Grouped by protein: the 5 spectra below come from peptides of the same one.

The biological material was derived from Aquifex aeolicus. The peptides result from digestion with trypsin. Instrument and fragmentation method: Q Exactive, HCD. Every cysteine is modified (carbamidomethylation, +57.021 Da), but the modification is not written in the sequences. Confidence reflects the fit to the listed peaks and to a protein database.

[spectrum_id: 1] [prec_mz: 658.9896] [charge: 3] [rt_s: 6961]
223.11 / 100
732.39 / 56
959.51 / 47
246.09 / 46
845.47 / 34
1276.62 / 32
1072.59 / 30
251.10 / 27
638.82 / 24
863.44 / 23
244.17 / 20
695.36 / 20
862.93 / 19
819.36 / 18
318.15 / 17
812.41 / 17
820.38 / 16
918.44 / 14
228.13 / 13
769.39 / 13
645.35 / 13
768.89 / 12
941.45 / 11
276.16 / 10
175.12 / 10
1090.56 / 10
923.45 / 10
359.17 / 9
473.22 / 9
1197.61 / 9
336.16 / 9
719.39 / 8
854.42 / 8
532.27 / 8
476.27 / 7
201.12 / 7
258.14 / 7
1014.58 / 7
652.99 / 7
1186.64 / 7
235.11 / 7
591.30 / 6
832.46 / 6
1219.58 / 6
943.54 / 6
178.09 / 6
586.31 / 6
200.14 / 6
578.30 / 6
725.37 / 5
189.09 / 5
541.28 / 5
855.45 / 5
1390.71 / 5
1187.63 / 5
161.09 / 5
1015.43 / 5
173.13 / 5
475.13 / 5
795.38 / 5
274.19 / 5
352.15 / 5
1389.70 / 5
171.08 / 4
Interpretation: SYTSFLGEEEIKDTVEK (99%)
Matched peaks:
a2	223.11
b2	251.10
y2-H2O	258.14
y2	276.16
internal-TSF-H2O	318.15
internal-TSF	336.16
b3	352.15
y4	476.27
y5	591.30
y11^2+	638.82
precursor-H2O^3+	652.99
y12^2+	695.36
y6	719.39
y13^2+	768.89
y13^2+ iso1	769.39
y14^2+	812.41
y7	832.46
y15-NH3^2+	854.42
y15^2+	862.93
y15^2+ iso1	863.44
y9	1090.56
y10	1219.58
y11	1276.62
y12	1389.70
y12 iso1	1390.71

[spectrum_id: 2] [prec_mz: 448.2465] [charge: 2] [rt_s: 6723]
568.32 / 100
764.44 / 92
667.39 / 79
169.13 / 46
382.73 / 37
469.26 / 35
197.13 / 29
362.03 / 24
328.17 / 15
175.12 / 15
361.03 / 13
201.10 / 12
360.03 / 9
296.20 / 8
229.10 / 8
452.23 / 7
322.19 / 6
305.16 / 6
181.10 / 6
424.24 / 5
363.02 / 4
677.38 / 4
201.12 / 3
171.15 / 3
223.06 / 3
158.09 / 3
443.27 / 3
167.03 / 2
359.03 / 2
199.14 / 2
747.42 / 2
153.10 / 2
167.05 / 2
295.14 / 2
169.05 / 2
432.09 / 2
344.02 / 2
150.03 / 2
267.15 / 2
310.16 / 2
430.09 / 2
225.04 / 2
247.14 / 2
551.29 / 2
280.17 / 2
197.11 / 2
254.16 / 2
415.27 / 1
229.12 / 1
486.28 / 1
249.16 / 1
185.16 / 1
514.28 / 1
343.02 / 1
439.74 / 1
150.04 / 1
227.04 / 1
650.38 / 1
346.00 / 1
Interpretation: MPVVFFR (99%)
Matched peaks:
y1-NH3	158.09
internal-PV-CO	169.13
internal-VV-CO	171.15
y1	175.12
internal-PV	197.13
internal-VV	199.14
a2	201.10
b2	229.10
internal-VF	247.14
internal-FF-CO	267.15
internal-FF	295.14
internal-PVV	296.20
y2-NH3	305.16
b3-H2O	310.16
y2	322.19
b3	328.17
y6^2+	382.73
precursor-NH3^2+	439.74
internal-PVVF	443.27
y3-NH3	452.23
y3	469.26
y4-NH3	551.29
y4	568.32
y5	667.39
y6-NH3	747.42
y6	764.44

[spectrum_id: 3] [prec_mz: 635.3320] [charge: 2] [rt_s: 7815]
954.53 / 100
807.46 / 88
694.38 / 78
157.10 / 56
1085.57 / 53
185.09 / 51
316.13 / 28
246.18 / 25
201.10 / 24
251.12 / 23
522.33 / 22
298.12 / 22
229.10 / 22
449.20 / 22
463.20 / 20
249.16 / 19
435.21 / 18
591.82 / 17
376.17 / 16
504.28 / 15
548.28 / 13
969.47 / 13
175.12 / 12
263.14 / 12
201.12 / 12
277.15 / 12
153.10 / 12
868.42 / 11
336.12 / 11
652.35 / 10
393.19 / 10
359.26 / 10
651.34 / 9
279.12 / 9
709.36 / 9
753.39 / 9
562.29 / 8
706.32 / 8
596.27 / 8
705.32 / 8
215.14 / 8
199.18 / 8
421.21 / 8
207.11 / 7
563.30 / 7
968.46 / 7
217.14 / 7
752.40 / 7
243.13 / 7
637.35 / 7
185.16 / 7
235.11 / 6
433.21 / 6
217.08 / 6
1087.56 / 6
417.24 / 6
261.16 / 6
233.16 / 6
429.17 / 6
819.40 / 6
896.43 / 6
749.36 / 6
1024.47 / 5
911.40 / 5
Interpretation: SPMFLGDYLVK (99%)
Matched peaks:
a2	157.10
b2	185.09
internal-PM-CO	201.10
internal-PM	229.10
internal-FL-CO	233.16
y2	246.18
internal-YL-CO	249.16
internal-FL	261.16
internal-YL	277.15
b3-H2O	298.12
b3	316.13
internal-GDY	336.12
y3	359.26
internal-PMF	376.17
internal-FLGD	433.21
a4	435.21
internal-LGDY	449.20
b4	463.20
y4	522.33
y10^2+	591.82
y6	694.38
y7	807.46
b8	911.40
y8	954.53
b9	1024.47
y9	1085.57

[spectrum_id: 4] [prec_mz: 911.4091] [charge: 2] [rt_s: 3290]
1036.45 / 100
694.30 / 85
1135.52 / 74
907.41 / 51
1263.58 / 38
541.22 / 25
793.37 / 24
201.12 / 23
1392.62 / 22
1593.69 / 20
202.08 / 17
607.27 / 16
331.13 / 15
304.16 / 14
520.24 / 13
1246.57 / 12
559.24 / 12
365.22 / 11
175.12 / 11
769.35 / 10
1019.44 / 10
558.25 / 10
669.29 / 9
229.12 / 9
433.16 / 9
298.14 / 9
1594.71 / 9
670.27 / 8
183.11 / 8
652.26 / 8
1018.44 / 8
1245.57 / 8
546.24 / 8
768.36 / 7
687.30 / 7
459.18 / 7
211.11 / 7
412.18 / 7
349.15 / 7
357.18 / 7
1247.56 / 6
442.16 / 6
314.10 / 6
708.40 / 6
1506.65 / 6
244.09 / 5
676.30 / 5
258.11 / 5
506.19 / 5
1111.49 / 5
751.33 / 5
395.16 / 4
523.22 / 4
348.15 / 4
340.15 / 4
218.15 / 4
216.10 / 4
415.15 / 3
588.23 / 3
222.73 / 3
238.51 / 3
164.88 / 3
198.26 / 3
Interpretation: EVSNEQVENVSSSEER (99%)
Matched peaks:
y1	175.12
a2	201.12
internal-SN	202.08
b2-H2O	211.11
internal-NE-CO	216.10
b2	229.12
internal-NE	244.09
internal-EQ	258.11
b3-H2O	298.14
y2	304.16
internal-SNE	331.13
internal-EQV	357.18
b4-H2O	412.18
internal-SSEE	433.16
internal-SNEQ	459.18
y4	520.24
b5-H2O	541.22
b5	559.24
y5	607.27
b6-H2O	669.29
b6-NH3	670.27
b6	687.30
y6	694.30
b7-H2O	768.36
y7	793.37
y8	907.41
y9-H2O	1018.44
y9-NH3	1019.44
y9	1036.45
b10-NH3	1111.49
y10	1135.52
y11-H2O	1245.57
y11	1263.58
y12	1392.62
y14	1593.69

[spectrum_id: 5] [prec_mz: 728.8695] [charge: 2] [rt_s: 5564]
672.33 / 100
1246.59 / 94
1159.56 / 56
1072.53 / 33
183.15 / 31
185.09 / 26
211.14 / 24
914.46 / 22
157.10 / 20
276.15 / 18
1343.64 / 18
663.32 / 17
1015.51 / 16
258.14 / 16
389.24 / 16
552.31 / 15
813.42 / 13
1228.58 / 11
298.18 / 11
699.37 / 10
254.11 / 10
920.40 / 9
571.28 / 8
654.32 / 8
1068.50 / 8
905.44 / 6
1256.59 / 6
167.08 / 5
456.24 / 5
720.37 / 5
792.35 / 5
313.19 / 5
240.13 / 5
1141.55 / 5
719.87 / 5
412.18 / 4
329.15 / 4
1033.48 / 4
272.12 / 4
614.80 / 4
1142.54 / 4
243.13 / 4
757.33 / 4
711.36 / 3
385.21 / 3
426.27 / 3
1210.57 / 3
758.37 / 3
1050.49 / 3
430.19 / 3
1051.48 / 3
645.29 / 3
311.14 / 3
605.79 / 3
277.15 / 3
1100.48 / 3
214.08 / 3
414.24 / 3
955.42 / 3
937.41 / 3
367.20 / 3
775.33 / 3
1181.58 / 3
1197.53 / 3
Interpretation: LPSSGTTNFYLEK (99%)
Matched peaks:
internal-PS-CO	157.10
internal-PS-H2O	167.08
a2	183.15
internal-PS	185.09
b2	211.14
internal-LE	243.13
internal-PSS-H2O	254.11
y2-H2O	258.14
internal-PSS	272.12
y2	276.15
internal-YL	277.15
b3	298.18
internal-FY	311.14
internal-PSSG	329.15
b4-H2O	367.20
b4	385.21
y3	389.24
internal-PSSGT	430.19
y4	552.31
y10-H2O^2+	571.28
y11-H2O^2+	614.80
y12-H2O^2+	663.32
y12^2+	672.33
y5	699.37
precursor-H2O^2+	719.87
precursor-H2O^2+ iso1	720.37
b8	758.37
y6	813.42
b9	905.44
y7	914.46
y8	1015.51
b10-H2O	1050.49
b10-NH3	1051.48
b10	1068.50
y9	1072.53
y10-H2O	1141.55
y10-NH3	1142.54
y10	1159.56
b11	1181.58
y11-H2O	1228.58
y11	1246.59
y12	1343.64

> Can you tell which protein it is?
Peptide maturation (pmbA, O67719).

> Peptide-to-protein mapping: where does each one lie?
EVSNEQVENVSSSEER (31-46), SYTSFLGEEEIKDTVEK (61-77), MPVVFFR (224-230), SPMFLGDYLVK (241-251), LPSSGTTNFYLEK (333-345).

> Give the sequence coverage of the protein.
64 of 441 residues (15%).